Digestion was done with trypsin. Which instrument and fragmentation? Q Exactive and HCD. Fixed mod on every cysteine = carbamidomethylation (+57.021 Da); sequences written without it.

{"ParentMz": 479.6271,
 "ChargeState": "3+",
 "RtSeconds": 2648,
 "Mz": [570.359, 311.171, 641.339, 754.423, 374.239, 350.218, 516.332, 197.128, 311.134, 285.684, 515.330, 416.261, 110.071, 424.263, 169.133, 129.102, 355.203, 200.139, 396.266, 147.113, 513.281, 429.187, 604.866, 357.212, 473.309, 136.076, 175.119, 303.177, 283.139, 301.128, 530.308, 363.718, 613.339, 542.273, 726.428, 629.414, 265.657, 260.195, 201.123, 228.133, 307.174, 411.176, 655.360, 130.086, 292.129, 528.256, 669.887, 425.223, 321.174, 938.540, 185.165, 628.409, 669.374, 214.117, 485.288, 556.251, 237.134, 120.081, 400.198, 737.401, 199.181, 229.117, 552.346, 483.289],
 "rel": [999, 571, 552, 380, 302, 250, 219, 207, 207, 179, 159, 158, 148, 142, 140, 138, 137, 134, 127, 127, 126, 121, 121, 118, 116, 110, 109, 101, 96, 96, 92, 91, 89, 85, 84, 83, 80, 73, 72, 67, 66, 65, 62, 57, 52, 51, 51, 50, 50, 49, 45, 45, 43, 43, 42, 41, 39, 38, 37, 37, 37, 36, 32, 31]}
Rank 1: LVHYQLIPVNLK
Assignment confidence: secure
Modified residues: none | Molecular formula: C69H113N17O16 | Theoretical neutral mass: 1435.8551 Da | Precursor error: +3.0 ppm | Explained intensity: 67% | Precursor neutral mass: 1435.859 Da | Order not fixed by the main ion series: L1-H3
Peak identities: 147.113 = y1+ +K | 260.195 = y2+ +L | 374.239 = y3+ +N | 473.309 = y4+ +V | 570.359 = y5+ +P | 285.684 = y5++ | 350.218 = b3+ +LVH | 513.281 = b4+ +Y | 641.339 = b5+ +Q | 321.174 = b5++ | 754.423 = b6+ +L | 129.102 = y1-H2O+ | 130.086 = y1-NH3+ | 357.212 = y3-NH3+ | 737.401 = b6-NH3+ | 185.165 = a2+ | 485.288 = a4+ | 726.428 = a6+ | 169.133 = PV-CO internal | 197.128 = PV internal | 200.139 = NL-CO internal | 214.117 = VN internal | 228.133 = NL internal | 237.134 = VH internal | 292.129 = YQ internal | 301.128 = HY internal | 311.171 = PVN internal | 400.198 = VHY internal | 429.187 = HYQ internal | 528.256 = VHYQ internal | 542.273 = HYQL internal | 110.071 = H immonium | 136.076 = Y immonium